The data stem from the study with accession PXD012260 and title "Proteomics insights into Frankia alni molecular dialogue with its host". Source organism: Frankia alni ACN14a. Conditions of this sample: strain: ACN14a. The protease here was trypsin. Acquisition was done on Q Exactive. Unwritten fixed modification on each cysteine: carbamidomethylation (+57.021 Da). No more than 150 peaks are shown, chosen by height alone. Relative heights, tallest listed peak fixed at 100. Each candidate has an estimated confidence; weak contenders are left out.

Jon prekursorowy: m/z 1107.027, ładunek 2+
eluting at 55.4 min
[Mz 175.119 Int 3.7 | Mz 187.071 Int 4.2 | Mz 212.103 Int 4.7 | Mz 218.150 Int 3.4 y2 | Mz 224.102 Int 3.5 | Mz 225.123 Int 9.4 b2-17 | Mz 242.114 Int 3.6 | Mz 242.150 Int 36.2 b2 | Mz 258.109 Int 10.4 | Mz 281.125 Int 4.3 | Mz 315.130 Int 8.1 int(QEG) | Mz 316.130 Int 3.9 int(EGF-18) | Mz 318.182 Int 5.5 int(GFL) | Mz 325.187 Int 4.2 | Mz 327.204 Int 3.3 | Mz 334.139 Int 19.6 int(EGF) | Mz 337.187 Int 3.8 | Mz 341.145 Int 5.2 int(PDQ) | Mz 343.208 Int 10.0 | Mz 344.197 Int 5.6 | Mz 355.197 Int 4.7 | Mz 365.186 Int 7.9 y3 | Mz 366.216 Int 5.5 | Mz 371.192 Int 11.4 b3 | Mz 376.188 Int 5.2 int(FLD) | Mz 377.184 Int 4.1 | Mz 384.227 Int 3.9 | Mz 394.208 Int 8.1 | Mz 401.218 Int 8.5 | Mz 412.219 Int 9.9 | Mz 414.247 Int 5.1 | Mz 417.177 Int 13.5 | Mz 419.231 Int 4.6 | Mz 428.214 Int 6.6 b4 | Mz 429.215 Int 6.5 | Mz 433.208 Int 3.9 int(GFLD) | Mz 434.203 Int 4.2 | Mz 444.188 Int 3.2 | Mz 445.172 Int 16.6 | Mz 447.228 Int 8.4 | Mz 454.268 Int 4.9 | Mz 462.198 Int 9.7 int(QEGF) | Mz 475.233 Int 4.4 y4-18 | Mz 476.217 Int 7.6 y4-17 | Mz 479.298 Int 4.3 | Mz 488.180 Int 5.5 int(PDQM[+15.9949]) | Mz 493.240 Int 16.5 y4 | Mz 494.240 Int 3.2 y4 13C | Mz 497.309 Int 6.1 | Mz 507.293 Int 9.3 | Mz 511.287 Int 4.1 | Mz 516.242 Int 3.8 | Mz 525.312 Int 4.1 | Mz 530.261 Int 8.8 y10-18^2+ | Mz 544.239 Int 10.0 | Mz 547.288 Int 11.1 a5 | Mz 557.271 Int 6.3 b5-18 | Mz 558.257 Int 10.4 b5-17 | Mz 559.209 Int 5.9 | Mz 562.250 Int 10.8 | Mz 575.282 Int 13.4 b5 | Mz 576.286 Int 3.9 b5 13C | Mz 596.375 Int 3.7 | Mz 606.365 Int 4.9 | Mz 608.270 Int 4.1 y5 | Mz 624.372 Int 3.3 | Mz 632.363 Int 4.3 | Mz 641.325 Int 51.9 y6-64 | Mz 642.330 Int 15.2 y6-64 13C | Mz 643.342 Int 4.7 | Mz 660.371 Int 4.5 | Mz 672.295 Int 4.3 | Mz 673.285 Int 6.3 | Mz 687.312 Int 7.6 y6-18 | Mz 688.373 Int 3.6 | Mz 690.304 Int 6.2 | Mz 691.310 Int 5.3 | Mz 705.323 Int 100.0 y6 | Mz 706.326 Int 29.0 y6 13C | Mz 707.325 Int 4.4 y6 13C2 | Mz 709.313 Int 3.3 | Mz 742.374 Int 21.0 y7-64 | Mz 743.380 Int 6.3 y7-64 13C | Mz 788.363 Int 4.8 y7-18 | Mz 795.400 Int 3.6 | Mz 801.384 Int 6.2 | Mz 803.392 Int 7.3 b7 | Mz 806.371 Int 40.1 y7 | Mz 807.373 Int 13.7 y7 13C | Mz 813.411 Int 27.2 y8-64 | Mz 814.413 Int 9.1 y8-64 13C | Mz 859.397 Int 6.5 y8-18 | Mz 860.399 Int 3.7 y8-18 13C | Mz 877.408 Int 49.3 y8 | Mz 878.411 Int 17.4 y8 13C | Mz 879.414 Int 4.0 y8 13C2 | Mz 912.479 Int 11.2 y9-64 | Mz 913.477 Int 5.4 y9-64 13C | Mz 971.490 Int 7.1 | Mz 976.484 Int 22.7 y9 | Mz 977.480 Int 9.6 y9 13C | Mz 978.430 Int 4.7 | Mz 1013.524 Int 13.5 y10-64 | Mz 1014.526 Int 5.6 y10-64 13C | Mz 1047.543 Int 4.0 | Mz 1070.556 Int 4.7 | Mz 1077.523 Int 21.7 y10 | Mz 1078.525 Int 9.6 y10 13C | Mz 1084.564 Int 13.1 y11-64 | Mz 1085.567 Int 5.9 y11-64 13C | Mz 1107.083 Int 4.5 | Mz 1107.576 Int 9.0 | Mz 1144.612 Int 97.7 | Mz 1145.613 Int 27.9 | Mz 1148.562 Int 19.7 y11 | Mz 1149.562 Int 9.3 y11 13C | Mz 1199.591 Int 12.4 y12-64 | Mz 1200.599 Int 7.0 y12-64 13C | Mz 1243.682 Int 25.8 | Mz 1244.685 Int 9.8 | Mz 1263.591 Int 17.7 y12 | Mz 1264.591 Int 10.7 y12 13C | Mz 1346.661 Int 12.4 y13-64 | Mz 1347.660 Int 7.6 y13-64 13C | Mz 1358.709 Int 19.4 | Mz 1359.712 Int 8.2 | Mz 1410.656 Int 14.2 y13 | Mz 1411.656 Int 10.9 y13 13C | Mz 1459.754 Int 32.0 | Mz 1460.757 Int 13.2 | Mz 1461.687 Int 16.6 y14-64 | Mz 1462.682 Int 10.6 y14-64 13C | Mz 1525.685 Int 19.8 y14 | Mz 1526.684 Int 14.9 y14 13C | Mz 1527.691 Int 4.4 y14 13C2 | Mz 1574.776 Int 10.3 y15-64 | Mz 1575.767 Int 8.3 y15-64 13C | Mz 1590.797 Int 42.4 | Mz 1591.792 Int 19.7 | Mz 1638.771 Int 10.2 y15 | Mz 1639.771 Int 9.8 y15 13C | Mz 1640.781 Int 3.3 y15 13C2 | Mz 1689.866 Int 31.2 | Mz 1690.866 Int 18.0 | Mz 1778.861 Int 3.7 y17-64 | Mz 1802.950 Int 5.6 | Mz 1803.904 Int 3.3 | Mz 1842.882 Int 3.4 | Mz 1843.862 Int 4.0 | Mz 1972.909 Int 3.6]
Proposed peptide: IQEGFLDFDATVATPDQM[+15.9949]AK
Estimated probability: 99%
Formula: C97H149N23O34S | Theoretical neutral mass: 2212.0358 Da | Intensity explained: 59% | Bonds covered: 17 of 19 | Organism: Frankia alni | Neutral mass: 2212.039 Da | Stretches of unproven order: I1-Q2, A19-K20
Probable second peptide in the scan: IGPGSIVMTDVPAGSTVFAAPAR (2+, m/z 1107.59): 175.119 -> y1, 325.187 -> b4, 343.208 -> y3, 412.219 -> b5, 414.247 -> y4, 624.372 -> b7, 971.490 -> b10, 1070.556 -> b11, 1144.612 -> y12, 1243.682 -> y13, 1358.709 -> y14, 1459.754 -> y15, 1590.797 -> y16, 1689.866 -> y17, 1802.950 -> y18